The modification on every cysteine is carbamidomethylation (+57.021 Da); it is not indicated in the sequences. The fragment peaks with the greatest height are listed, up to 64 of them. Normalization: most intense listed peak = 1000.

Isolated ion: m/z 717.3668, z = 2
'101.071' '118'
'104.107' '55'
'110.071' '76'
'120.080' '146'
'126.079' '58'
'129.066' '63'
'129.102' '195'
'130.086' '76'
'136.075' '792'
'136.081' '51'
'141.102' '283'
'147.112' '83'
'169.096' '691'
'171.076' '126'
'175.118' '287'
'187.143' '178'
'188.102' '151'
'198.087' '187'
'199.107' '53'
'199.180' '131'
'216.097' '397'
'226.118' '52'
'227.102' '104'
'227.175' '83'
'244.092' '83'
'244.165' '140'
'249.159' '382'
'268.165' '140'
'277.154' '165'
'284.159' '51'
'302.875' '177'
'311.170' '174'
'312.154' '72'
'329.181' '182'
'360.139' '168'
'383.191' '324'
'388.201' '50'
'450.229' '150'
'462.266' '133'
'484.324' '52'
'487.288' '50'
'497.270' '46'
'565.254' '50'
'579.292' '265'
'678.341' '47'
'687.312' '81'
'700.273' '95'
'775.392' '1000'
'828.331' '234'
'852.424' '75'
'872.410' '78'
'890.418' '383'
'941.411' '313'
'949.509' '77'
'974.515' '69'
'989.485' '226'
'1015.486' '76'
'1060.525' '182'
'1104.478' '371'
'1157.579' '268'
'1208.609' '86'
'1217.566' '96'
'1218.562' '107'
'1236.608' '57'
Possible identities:
1. IYPAVDPLDSTSR 99%
PTMs: none
Theoretical neutral mass: 1432.7198 Da
Cleavages seen: 9 of 12
Cleavage: one end was not made by the enzyme
Order taken from the database: I1-Y2, S10-S12
Marked peaks: 175.118 [y1] | 450.229 [y4] | 565.254 [y5] | 678.341 [y6] | 775.392 [y7] | 388.201 [y7 2+] | 890.418 [y8] | 989.485 [y9] | 1060.525 [y10] | 1157.579 [y11] | 579.292 [y11 2+] | 277.154 [b2] | 872.410 [y8-H2O] | 249.159 [a2] | 268.165 [int PAV] | 312.154 [int VDP] | 383.191 [int PAVD] | 136.075 [immonium Y]

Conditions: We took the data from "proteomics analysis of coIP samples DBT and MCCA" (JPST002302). In terms of species, the sample is from Mus musculus. Recorded for this sample: treatment: anti-MCCA antibody pull-down. The enzyme used for digestion was trypsin. Run on Q Exactive, fragmented with HCD.